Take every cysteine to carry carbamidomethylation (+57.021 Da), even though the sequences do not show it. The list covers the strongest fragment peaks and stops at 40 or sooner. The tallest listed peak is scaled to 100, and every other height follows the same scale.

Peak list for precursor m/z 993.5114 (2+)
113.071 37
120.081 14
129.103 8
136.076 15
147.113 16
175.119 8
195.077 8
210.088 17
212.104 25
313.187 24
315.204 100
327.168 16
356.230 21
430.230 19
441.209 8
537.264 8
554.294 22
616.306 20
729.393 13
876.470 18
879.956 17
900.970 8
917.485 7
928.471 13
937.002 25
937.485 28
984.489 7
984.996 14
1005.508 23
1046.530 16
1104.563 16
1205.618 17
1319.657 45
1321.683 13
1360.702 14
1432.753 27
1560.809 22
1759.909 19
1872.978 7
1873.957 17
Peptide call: [+42.0106]-ANPTQLNTVEFLWDPAK
Estimated probability: 90%
Modifications: acetylation on the N-terminus | Chemical formula: C91H136N22O28 | Mass error: +9.5 ppm | Cleavages seen: 14 of 16 | Protein: Alpha-globin transcription factor CP2 (TFCP2, Q12800) | Location: 165-181 | Organism: Homo sapiens | Precursor neutral mass: 1985.008 Da | Residues the ladder does not order: P3-T4, P15-A16
Ion assignments:
113.071 37 none
120.081 14 immonium F
129.103 8 y1-H2O
136.076 15 none
147.113 16 y1
175.119 8 none
195.077 8 none
210.088 17 b2-H2O
212.104 25 internal NP
313.187 24 none
315.204 100 y3
327.168 16 internal PTQ
356.230 21 none
430.230 19 y4
441.209 8 internal NPTQ
537.264 8 none
554.294 22 internal PTQLN
616.306 20 y5
729.393 13 y6
876.470 18 y7
879.956 17 y15^2+
900.970 8 none
917.485 7 none
928.471 13 y16-NH3^2+
937.002 25 none
937.485 28 none
984.489 7 precursor-H2O^2+
984.996 14 precursor-NH3^2+
1005.508 23 y8
1046.530 16 none
1104.563 16 y9
1205.618 17 y10
1319.657 45 y11
1321.683 13 none
1360.702 14 none
1432.753 27 y12
1560.809 22 y13
1759.909 19 none
1872.978 7 y16
1873.957 17 none

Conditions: Species sampled: Homo sapiens. Protease used: trypsin. Fragment ions were generated by HCD.